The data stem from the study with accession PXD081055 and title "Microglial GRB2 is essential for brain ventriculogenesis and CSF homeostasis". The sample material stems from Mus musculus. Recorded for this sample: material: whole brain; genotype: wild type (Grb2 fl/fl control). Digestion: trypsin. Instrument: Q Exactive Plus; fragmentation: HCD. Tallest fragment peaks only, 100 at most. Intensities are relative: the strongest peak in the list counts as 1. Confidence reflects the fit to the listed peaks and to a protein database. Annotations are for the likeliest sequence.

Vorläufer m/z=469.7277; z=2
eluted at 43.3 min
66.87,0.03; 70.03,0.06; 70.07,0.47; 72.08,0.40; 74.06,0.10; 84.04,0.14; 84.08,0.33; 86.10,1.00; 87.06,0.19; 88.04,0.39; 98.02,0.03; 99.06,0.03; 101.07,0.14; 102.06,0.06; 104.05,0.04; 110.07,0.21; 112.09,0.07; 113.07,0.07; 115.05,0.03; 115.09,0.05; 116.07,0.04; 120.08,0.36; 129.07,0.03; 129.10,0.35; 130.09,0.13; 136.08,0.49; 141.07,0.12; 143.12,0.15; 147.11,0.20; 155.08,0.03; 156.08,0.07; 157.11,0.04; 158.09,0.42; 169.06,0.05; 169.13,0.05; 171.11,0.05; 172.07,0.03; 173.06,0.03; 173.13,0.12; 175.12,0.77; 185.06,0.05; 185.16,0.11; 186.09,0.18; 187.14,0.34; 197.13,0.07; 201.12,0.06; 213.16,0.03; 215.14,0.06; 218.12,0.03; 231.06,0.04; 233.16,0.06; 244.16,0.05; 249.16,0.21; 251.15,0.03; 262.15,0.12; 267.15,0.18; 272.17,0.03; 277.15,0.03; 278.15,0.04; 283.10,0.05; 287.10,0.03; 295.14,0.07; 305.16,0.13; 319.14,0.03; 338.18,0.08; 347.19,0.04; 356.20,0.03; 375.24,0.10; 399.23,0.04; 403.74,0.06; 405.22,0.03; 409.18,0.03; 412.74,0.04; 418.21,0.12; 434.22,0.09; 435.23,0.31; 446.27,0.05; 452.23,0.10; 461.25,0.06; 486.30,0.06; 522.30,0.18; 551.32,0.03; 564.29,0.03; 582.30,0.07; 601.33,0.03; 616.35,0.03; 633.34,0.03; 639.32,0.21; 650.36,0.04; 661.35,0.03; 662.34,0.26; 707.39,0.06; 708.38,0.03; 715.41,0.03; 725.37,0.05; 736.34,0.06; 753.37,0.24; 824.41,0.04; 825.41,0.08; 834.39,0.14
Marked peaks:
ion	m/z
y1+ +R	175.12
y2+ +Y	338.18
y3+ +P	435.23
y4+ +F	582.30
y5+ +G	639.32
y6+ +N	753.37
y7+ +A	824.41
b2+ +NA	186.09
y1-H2O+	157.11
y3-NH3+	418.21
y4-H2O+	564.29
y6-NH3+	736.34
b2-NH3+	169.06
b3-NH3+	283.10
a1+	87.06
a2+	158.09
int NGF	319.14
P immonium	70.07
R-NH3 immonium	112.09
F immonium	120.08
Y immonium	136.08
Possible identities:
* NANGFPYR [99%]
Mods: none
Chemical formula: C42H59N13O12
Theoretical neutral mass: 937.4406 Da
Error: +0.2 ppm
Intensity explained: 35%
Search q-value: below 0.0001
Source protein: Microtubule-associated protein 2 (Map2, P20357)
Location: 44-51
Protein's organism: Mus musculus